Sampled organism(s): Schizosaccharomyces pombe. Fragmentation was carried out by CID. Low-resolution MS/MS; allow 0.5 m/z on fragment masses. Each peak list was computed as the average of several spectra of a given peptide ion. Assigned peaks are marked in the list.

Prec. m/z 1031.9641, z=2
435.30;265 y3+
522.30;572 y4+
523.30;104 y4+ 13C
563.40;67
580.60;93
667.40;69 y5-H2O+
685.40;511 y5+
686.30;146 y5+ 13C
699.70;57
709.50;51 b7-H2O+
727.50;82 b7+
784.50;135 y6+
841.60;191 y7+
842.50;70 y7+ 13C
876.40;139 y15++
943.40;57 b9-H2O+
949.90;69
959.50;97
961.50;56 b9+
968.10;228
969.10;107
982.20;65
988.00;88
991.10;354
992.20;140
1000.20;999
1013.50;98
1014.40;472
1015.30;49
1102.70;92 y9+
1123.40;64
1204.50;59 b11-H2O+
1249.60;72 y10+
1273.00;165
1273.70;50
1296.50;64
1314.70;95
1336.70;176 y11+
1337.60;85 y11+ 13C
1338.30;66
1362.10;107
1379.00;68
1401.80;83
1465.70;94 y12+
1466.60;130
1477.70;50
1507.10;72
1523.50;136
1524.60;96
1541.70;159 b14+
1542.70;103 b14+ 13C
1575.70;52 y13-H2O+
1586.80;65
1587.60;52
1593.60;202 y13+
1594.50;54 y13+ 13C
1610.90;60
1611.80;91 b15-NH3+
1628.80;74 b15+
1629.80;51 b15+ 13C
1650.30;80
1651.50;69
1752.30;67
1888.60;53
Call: TPLTGQESM[+15.9949]NM[+15.9949]GVYSPYR, probability 99%
Intensity explained: 45%; Protein: COPII coat assembly protein sec16 (sec16, O14029); Protein's organism: Schizosaccharomyces pombe